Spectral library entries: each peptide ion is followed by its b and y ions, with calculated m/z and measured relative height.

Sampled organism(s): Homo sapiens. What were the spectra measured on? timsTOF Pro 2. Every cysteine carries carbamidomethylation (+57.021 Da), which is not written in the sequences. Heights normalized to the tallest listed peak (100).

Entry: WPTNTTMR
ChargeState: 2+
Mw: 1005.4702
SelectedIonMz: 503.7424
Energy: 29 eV
moz: [284.139, 306.159, 407.207, 508.255, 622.298, 723.345, 820.398]
RelativeIntensity: [57.5, 13.7, 15.0, 51.3, 27.5, 56.2, 100.0]
annotation: ["b2", "y2", "y3", "y4", "y5", "y6", "y7"]

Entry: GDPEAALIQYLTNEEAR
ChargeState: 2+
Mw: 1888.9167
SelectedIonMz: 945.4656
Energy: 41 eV
moz: [246.156, 375.199, 399.151, 470.188, 504.241, 541.225, 618.284, 654.309, 719.332, 767.393, 832.416, 895.452, 995.479, 1058.515, 1123.538, 1171.599, 1236.622]
RelativeIntensity: [68.6, 15.7, 34.3, 60.0, 30.0, 67.1, 80.0, 90.0, 80.0, 100.0, 34.3, 34.3, 41.4, 34.3, 17.1, 15.7, 41.4]
annotation: ["y2", "y3", "b4", "b5", "y4", "b6", "y5", "b7", "y6", "b8", "y7", "b9", "y8", "b10", "y9", "b11", "y10"]

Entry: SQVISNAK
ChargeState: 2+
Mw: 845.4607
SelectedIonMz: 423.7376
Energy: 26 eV
moz: [216.098, 218.150, 315.166, 332.193, 419.225, 515.282, 532.309, 629.325, 631.377, 700.362, 759.436]
RelativeIntensity: [27.4, 18.3, 18.9, 18.1, 58.6, 10.0, 79.2, 5.0, 100.0, 12.5, 5.2]
annotation: ["b2", "y2", "b3", "y3", "y4", "b5", "y5", "b6", "y6", "b7", "y7"]

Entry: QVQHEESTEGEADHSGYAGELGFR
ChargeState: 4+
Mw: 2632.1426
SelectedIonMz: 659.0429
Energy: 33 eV
moz: [375.201, 376.172, 379.209, 485.243, 492.293, 563.244, 597.289, 621.336, 622.294, 654.802, 663.284, 678.357, 690.321, 749.394, 751.337, 754.842, 783.353, 789.327, 838.369, 847.874, 898.398, 912.457, 941.914, 969.479, 1006.435, 1006.914, 1056.511, 1070.956]
RelativeIntensity: [60.6, 48.9, 80.9, 74.5, 70.2, 100.0, 26.6, 40.4, 21.3, 10.6, 39.4, 47.9, 59.6, 10.6, 12.8, 62.7, 86.2, 77.6, 44.7, 71.3, 52.1, 22.3, 25.5, 12.8, 28.7, 55.3, 45.8, 38.3]
annotation: ["y7++", "b6++", "y3", "y9++", "y4", "b10++", "y11++", "y5", "b5", "y12++", "b12++", "y6", "y13++", "y7", "b6", "y14++", "y15++", "b14++", "b7", "y16++", "y17++", "y8", "y18++", "y9", "y19++", "b19++", "y10", "y20++"]

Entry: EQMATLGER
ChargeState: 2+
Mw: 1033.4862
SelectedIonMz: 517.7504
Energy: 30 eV
moz: [304.162, 361.183, 460.186, 474.267, 575.315, 646.352, 777.392]
RelativeIntensity: [67.1, 100.0, 57.3, 15.9, 70.8, 74.4, 93.9]
annotation: ["y2", "y3", "b4", "y4", "y5", "y6", "y7"]

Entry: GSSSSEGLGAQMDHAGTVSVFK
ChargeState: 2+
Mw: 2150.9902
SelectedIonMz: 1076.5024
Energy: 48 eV
moz: [294.181, 393.250, 480.282, 535.199, 579.350, 592.221, 705.305, 737.419, 762.326, 945.515, 961.422, 1060.542, 1092.463, 1207.490, 1344.548, 1447.700]
RelativeIntensity: [47.4, 45.6, 96.5, 91.2, 96.5, 19.3, 66.7, 21.1, 100.0, 24.6, 75.4, 45.6, 17.5, 36.8, 36.8, 21.1]
annotation: ["y2", "y3", "y4", "b6", "y5", "b7", "b8", "y7", "b9", "y9", "b11", "y10", "b12", "b13", "b14", "y14"]

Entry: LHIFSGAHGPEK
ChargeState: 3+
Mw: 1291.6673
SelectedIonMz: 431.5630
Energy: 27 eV
moz: [251.150, 276.155, 284.148, 348.177, 364.234, 373.208, 391.693, 430.230, 432.230, 460.741, 465.227, 521.769, 567.289, 590.299, 638.326, 655.356, 695.347, 726.393, 782.379, 863.452, 929.448]
RelativeIntensity: [66.7, 47.0, 40.2, 51.3, 25.6, 54.7, 70.1, 100.0, 76.9, 43.6, 59.0, 52.1, 37.6, 27.3, 23.9, 44.4, 8.5, 8.5, 83.7, 11.1, 8.5]
annotation: ["b2", "y2", "y5++", "y7++", "b3", "y3", "y8++", "y4", "b8++", "b9++", "y9++", "y10++", "y5", "y11++", "y6", "b6", "y7", "b7", "y8", "b8", "y9"]

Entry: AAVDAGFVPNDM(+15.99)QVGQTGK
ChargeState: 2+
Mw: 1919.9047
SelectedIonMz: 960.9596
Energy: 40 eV
moz: [428.214, 632.304, 717.389, 731.372, 979.451, 1093.494, 1190.547]
RelativeIntensity: [77.8, 58.3, 44.4, 63.9, 36.1, 100.0, 75.0]
annotation: ["b5", "b7", "y7", "b8", "y9", "y10", "y11"]